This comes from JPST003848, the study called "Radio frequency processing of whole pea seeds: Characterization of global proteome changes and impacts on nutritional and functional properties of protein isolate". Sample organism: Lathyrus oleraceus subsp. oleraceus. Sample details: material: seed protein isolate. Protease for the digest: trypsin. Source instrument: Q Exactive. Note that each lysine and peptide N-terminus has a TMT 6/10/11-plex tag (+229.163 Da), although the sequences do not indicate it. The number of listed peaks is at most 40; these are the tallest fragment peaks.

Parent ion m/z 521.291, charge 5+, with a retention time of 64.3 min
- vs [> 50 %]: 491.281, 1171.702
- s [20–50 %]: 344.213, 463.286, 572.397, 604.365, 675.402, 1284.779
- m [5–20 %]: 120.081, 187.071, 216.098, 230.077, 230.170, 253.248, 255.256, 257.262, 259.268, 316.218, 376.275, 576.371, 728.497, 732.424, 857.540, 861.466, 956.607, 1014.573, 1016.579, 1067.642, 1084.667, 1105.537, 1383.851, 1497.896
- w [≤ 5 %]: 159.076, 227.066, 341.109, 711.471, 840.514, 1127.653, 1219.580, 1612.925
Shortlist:
  NFLAGEEDNVISQVERPVK: high, 99%
Modifications: only the fixed ones
Formula: C109[13C]8H190N28[15N]2O36
Monoisotopic mass: 2601.4168 Da
Share of listed intensity explained: 85%
Cleavages seen: 17 of 18
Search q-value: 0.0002
Observed mass: 2601.419 Da
Peaks accounted for: imm F 120.081, int(GE-CO) 159.076, int(GE) 187.071, int(SQ) 216.098, int(DN) 230.077, tag ion 230.170, a1 316.218, b1 344.213, y1 376.275, a2 463.286, b2 491.281, y3 572.397, a3 576.371, b3 604.365, b4 675.402, y4-NH3 711.471, y4 728.497, b5 732.424, y5-NH3 840.514, y5 857.540, b6 861.466, y6 956.607, y7-NH3 1067.642, y7 1084.667, b8 1105.537, y8 1171.702, b9 1219.580, y9 1284.779, y10 1383.851, y11 1497.896, y12 1612.925